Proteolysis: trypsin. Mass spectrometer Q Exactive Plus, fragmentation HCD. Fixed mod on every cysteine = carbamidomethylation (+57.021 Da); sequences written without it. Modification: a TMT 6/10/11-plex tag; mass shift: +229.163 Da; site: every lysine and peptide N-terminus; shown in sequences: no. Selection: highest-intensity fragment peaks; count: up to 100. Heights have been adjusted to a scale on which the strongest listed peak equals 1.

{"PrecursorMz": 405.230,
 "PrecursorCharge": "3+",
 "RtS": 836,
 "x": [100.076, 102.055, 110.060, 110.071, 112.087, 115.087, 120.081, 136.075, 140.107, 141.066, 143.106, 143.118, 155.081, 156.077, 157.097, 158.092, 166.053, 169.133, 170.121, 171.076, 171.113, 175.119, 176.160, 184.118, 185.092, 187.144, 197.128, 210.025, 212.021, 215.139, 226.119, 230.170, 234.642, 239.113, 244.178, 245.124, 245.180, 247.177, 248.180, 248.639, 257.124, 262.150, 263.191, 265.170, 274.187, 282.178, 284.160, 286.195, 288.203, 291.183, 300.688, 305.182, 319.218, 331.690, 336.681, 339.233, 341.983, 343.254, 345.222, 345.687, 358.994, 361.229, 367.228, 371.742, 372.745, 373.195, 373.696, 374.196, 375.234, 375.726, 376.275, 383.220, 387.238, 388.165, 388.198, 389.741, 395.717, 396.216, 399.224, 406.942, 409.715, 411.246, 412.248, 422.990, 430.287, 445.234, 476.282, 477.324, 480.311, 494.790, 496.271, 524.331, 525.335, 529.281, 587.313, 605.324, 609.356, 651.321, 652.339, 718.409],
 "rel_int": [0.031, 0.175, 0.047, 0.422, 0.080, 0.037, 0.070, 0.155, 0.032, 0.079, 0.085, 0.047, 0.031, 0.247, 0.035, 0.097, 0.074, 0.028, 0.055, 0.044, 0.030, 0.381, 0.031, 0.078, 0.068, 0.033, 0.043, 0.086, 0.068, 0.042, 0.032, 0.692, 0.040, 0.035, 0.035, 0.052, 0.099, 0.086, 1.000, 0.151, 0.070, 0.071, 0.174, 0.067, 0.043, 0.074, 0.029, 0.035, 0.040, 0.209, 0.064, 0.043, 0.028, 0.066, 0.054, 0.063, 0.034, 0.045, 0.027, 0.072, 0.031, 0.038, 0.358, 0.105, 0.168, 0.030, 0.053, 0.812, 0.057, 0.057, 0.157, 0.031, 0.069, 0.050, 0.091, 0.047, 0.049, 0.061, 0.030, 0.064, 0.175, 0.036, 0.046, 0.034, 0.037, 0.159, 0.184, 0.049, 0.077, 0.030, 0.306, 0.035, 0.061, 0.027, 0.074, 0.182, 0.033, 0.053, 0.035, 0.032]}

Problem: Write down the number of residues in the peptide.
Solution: Its length is 8 residues.

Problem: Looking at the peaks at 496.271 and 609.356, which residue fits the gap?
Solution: Here the gap is 113.085, a match for leucine or isoleucine (L/I) with its residue mass of 113.084.

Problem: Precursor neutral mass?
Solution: 1212.668 Da, obtained as 3 × (m/z − 1.00728).

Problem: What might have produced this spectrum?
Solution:
1) HEIETLSR: secure, 99%

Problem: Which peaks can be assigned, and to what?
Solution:
* 230.170 = intact tag
* 110.071 = H immonium
* 175.119 = y1
* 367.228 = b1
* 496.271 = b2
* 476.282 = y4
* 605.324 = y5
* 102.055 = E immonium
* 248.639 = b2++
* 158.092 = y1-NH3
* 112.087 = R-NH3 immonium
* 184.118 = b1++
* 587.313 = y5-H2O
* 262.150 = y2
* 339.233 = a1
* 375.234 = y3
* 245.124 = y2-NH3
* 305.182 = b3++
* 609.356 = b3
* 718.409 = y6
* 399.224 = p-H2O+++

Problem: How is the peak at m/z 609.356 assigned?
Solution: At m/z 609.356: b3, corresponding to the first 3 residues (HEI), charge 1+.

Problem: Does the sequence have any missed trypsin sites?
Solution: None.